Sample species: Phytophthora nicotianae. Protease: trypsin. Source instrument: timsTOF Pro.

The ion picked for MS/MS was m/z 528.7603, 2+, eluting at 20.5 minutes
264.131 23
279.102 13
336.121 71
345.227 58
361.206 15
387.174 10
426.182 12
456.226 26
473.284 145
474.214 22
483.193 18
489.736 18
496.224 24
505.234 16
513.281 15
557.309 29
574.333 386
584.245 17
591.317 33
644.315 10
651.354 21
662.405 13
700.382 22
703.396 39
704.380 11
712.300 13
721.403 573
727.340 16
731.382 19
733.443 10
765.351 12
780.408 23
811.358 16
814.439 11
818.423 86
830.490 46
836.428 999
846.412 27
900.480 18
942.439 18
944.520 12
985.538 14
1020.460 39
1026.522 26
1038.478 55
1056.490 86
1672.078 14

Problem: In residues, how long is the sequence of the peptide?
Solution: Length: 9 residues.

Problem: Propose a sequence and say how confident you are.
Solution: {"GYDFTQVAR": "99%"}

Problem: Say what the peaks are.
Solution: 336.12 = b3, 345.23 = y3, 361.21 = y6²⁺, 473.28 = y4, 483.19 = b4, 557.31 = y5-NH3, 574.33 = y5, 584.25 = b5, 703.40 = y6-H2O, 704.38 = y6-NH3, 712.30 = b6, 721.40 = y6, 811.36 = b7, 818.42 = y7-H2O, 836.43 = y7